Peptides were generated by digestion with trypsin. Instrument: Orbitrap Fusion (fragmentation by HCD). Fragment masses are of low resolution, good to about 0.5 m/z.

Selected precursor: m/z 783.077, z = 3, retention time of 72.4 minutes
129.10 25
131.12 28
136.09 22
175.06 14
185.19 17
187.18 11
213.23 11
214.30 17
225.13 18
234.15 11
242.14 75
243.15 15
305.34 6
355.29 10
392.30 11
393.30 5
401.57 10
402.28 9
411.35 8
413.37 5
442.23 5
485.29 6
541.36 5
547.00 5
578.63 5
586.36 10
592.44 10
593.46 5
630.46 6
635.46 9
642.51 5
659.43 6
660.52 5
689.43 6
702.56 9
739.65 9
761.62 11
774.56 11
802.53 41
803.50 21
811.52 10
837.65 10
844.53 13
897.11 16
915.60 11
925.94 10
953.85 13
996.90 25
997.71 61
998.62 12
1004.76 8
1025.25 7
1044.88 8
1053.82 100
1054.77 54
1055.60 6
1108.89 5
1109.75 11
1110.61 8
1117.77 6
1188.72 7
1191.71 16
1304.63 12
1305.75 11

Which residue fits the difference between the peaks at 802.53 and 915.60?
A difference of 113.07 is observed; it matches leucine or isoleucine (L/I), residue mass 113.08.

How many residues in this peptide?
21 residues.

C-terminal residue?
It is lysine (K).

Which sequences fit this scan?
1. LQISLDQERDAYLPLAESASK - confident, 99%

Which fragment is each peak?
y2 at 234.15, y3 at 305.34, y4 at 392.30, y6 at 592.44, y8 at 802.53, y9 at 915.60, y16^2 at 897.11, y17^2 at 953.85, y18^2 at 996.90, y19^2 at 1053.82, y20^2 at 1117.77, b2 at 242.14, b3 at 355.29, b4 at 442.23, b11^2 at 635.46, y1-H2O at 129.10, b2-NH3 at 225.13, a2 at 214.30, a6 at 642.51, immonium Y at 136.09, y8 13C at 803.50

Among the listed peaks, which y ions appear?
y2, y3, y4, y6, y8, y9, y16, y17, y18, y19 and y20.